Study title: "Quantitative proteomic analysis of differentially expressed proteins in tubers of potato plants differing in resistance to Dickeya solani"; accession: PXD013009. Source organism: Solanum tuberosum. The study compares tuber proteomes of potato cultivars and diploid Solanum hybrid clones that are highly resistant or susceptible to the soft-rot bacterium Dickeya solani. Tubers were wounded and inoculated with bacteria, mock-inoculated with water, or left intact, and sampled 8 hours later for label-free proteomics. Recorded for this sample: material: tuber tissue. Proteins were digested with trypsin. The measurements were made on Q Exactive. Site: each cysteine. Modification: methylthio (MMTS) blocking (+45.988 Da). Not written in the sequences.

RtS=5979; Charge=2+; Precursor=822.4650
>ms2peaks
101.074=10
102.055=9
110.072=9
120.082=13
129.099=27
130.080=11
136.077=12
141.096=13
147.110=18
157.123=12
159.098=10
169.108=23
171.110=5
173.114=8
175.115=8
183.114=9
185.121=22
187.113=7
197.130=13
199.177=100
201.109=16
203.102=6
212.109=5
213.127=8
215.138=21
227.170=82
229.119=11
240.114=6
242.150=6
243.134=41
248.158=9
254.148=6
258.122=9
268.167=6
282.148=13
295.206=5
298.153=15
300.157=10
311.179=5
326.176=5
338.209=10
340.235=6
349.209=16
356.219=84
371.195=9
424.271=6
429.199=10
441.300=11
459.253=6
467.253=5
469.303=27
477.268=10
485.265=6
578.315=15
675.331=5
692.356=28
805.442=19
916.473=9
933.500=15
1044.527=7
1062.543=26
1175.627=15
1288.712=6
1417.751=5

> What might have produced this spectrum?
LIELLEQINTQTTK - almost certain

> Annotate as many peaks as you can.
immonium E (102.055) | y1 (147.110) | a2 (199.177) | internal-TT (203.102) | internal-IE-CO (215.138) | internal-QI (242.150) | internal-IE (243.134) | y2 (248.158) | b3-H2O (338.209) | y3 (349.209) | b3 (356.219) | internal-LEQ (371.195) | y4-H2O (459.253) | y8^2+ (467.253) | b4 (469.303) | y4 (477.268) | internal-ELLE (485.265) | y5 (578.315) | y6-NH3 (675.331) | y6 (692.356) | y7 (805.442) | y8-NH3 (916.473) | y8 (933.500) | y9-H2O (1044.527) | y9 (1062.543) | y10 (1175.627) | y11 (1288.712) | y12 (1417.751)

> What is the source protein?
DNA-binding protein DDB_G0278111-like (KY290_014319, A0ABQ7VR26), residues 98 to 111; the same sequence is also encoded elsewhere (other genes: 1).

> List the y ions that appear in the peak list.
y1, y2, y3, y4, y5, y6, y7, y8, y9, y10, y11 and y12.

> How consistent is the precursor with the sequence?
Error +0.8 ppm vs. calculated m/z 822.4644.

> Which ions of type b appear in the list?
b3 and b4.